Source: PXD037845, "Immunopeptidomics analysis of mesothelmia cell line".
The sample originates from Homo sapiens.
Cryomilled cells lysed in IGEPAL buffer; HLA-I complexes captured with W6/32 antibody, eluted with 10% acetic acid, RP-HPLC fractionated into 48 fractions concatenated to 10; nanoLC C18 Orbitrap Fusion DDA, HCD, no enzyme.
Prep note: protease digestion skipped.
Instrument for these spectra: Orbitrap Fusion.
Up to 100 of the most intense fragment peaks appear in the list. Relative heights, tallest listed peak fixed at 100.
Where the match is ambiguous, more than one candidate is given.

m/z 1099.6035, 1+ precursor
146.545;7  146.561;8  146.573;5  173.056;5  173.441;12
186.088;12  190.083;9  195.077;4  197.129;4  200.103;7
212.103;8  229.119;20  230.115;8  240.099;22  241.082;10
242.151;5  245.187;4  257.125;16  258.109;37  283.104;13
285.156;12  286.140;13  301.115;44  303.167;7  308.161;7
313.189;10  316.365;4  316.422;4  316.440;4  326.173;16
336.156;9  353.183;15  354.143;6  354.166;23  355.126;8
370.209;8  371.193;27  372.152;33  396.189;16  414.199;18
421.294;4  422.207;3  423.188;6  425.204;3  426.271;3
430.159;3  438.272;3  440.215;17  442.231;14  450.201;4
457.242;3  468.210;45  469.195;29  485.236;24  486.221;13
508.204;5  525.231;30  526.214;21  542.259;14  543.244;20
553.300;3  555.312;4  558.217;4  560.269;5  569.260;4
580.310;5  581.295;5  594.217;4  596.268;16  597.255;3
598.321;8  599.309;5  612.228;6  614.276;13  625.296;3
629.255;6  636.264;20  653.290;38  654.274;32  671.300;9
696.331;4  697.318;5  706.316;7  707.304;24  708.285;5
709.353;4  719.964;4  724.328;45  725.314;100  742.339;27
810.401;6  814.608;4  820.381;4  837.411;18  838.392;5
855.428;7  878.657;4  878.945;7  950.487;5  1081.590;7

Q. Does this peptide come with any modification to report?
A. No, none.

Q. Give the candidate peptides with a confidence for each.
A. QEIDGQALLL - secure

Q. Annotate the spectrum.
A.
- 245.187: y2
- 258.109: b2
- 371.193: b3
- 486.221: b4
- 543.244: b5
- 671.300: b6
- 742.339: b7
- 855.428: b8
- 525.231: b5-18
- 526.214: b5-17
- 653.290: b6-18
- 654.274: b6-17
- 724.328: b7-18
- 725.314: b7-17
- 837.411: b8-18
- 838.392: b8-17
- 230.115: a2
- 1081.590: parent-18
- 257.125: internal-GQA
- 286.140: internal-IDG
- 301.115: internal-DGQ
- 313.189: internal-QAL
- 370.209: internal-GQAL
- 372.152: internal-DGQA
- 414.199: internal-IDGQ
- 426.271: internal-QALL

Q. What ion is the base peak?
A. m/z 725.314 is due to b7-17, that is, the first 7 residues (QEIDGQA), charge 1+ after loss of ammonia.

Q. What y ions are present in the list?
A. y2.